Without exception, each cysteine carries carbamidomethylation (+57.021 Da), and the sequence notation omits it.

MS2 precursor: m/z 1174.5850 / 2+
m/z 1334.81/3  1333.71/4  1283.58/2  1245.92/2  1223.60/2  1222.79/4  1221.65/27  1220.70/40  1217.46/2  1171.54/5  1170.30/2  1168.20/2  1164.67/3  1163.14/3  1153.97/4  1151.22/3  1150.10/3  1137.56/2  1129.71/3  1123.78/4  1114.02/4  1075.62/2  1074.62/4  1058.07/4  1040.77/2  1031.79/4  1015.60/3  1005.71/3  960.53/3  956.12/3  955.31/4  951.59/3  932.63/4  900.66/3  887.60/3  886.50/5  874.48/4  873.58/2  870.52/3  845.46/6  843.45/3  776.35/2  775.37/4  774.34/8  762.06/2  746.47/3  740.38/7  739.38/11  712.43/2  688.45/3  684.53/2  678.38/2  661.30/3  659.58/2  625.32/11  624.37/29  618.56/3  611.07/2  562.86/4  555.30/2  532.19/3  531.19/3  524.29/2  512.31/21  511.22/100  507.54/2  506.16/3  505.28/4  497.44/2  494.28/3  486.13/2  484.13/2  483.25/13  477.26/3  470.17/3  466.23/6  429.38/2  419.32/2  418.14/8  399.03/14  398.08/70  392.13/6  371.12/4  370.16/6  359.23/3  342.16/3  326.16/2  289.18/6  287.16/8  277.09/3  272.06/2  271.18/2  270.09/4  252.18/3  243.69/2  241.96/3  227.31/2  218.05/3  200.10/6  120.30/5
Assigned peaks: 200.10 -> y2-18, 218.05 -> y2, 252.18 -> b3-18, 270.09 -> b3, 289.18 -> y3, 370.16 -> a4, 398.08 -> b4, 399.03 -> b4 iso1, 418.14 -> y4, 419.32 -> y4 iso1, 483.25 -> a5, 494.28 -> b5-17, 511.22 -> b5, 512.31 -> b5 iso1, 531.19 -> y5, 624.37 -> b6, 625.32 -> b6 iso1, 739.38 -> b7, 774.34 -> y7, 775.37 -> y7 iso1, 873.58 -> y8, 886.50 -> b8, 887.60 -> b8 iso1, 960.53 -> y9, 1015.60 -> b9, 1220.70 -> y11, 1221.65 -> y11 iso1, 1333.71 -> y12, 1334.81 -> y12 iso1
Possible peptides:
1. [-17.0265]-QSAQLLDFEIPYSVDQIEAAK, 99%
Molecular formula: C106H162N24O36
Monoisotopic mass: 2347.1584 Da
Taxon: Methylorubrum extorquens
Stretches of unproven order: Q1-A3, P11-Y12, D15-Q16, A20-K21

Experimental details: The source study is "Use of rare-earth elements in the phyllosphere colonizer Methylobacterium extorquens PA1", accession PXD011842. Organism(s): Methylorubrum extorquens PA1. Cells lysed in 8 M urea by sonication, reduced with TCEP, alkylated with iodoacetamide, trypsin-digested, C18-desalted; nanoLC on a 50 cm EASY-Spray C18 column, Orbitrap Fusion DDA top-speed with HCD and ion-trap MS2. The sample: strain: PA1; material: bacterial cells. Digested with trypsin. These are HCD spectra acquired on Orbitrap Fusion. Fragment masses are of low resolution, good to about 0.5 m/z.